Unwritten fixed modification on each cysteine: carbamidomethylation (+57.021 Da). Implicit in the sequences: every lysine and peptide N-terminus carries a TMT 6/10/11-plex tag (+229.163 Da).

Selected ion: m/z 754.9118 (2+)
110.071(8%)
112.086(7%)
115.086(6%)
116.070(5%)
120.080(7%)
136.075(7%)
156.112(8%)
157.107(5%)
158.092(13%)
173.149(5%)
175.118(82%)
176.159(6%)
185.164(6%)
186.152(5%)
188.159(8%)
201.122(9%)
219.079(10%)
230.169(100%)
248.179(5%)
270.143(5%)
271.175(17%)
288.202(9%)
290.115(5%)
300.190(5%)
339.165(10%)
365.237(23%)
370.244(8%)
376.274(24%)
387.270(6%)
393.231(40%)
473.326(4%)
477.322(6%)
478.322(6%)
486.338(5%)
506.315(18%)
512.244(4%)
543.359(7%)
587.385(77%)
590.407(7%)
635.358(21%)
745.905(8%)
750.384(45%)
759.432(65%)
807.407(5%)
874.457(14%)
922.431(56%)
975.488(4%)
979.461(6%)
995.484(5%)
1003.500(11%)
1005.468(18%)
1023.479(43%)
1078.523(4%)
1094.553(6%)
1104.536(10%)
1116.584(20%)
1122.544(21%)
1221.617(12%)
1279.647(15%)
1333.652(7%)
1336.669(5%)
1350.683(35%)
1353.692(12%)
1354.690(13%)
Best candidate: YLEDGDTVVLR
Chance of being right: 99%
Mods: only the fixed ones
Elemental formula: C64[13C]4H110N15[15N]O22
Precursor error: +0.4 ppm
Share of listed intensity explained: 76%
Bond coverage: 10 of 10
Peak annotations: 112.086 -> imm. R-NH3, 136.075 -> imm. Y, 157.107 -> y1-H2O, 158.092 -> y1-NH3, 175.118 -> y1, 201.122 -> internal TV, 230.169 -> cleaved tag, 271.175 -> y2-NH3, 288.202 -> y2, 300.190 -> internal TVV, 365.237 -> a1, 370.244 -> y3-NH3, 387.270 -> y3, 393.231 -> b1, 478.322 -> a2, 486.338 -> y4, 506.315 -> b2, 587.385 -> y5, 635.358 -> b3, 745.905 -> precursor-H2O++, 750.384 -> b4, 759.432 -> y7, 807.407 -> b5, 874.457 -> y8, 922.431 -> b6, 995.484 -> a7, 1003.500 -> y9, 1005.468 -> b7-H2O, 1023.479 -> b7, 1094.553 -> a8, 1104.536 -> b8-H2O, 1116.584 -> y10, 1122.544 -> b8, 1221.617 -> b9

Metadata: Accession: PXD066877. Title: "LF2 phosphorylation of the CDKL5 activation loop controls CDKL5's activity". Species: Chlamydomonas reinhardtii. Recorded for this sample: method: TMT 6-plex, Q Exactive Plus. Digestion enzyme: trypsin. Fragmentation was carried out by HCD.